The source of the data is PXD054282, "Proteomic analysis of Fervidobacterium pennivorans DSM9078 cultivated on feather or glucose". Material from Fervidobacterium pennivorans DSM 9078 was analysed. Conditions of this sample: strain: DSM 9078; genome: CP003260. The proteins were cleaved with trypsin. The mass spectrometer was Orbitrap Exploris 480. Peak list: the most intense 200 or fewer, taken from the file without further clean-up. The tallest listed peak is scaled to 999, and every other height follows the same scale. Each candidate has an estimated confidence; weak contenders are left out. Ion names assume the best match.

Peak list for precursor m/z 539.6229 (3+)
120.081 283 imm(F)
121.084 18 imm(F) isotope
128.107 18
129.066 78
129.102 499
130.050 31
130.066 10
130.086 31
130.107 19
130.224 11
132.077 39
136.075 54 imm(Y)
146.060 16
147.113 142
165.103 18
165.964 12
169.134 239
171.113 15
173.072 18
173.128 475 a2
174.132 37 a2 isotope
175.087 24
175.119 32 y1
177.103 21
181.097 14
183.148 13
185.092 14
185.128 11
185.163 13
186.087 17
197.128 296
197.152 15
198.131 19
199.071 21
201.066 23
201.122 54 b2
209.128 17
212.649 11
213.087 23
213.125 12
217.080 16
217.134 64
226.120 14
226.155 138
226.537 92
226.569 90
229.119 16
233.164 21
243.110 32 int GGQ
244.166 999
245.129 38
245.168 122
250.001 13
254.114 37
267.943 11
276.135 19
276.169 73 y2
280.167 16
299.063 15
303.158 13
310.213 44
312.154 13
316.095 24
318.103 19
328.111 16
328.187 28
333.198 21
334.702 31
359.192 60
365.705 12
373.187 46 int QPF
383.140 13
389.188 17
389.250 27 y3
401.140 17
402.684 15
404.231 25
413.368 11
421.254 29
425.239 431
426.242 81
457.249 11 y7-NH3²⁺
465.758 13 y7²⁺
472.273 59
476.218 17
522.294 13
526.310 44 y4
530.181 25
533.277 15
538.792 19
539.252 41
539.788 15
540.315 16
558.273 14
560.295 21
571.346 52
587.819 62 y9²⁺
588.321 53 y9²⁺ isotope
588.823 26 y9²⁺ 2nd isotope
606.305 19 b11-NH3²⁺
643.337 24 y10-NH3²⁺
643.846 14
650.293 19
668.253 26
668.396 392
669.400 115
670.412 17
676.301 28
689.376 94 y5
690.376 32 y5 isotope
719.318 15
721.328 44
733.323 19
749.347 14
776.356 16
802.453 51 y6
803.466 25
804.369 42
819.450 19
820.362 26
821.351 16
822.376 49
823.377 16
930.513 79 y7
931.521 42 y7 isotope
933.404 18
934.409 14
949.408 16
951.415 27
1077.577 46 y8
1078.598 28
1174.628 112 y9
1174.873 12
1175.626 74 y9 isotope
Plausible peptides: {"SIGGQPFQIYHLTR": "secure, 99%"}
Modified residues: none; Chemical formula: C74H113N21O20; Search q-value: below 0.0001; Protein match: Flippase-like domain-containing protein (Ferpe_0606, H9UB43); Location: 96-109; Cleavage: one end was not made by the enzyme